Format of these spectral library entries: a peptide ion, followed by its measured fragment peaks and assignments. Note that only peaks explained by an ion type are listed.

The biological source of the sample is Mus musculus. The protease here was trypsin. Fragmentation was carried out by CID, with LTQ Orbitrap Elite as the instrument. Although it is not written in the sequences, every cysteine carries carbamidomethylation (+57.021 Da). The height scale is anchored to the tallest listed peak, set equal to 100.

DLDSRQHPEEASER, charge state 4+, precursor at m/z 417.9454
(196.102, 2) y3++,
(201.124, 30) a2,
(229.119, 9) b2,
(231.619, 1) y4++,
(304.161, 5) y2,
(344.146, 7) b3,
(360.169, 1) b9+++,
(389.191, 1) y13++++,
(389.439, 1) y13++++ M+1,
(391.194, 15) y3,
(400.184, 2) y7-H2O++,
(403.185, 4) b10+++,
(409.189, 31) y7++,
(426.702, 5) b7++,
(442.546, 21) y11+++,
(462.236, 3) y4,
(480.888, 100) y12+++,
(518.583, 4) y13+++,
(595.265, 5) b10-H2O++,
(604.272, 12) b10++,
(630.786, 2) b11-H2O++,
(639.792, 5) b11++
Estimated probability: 0.99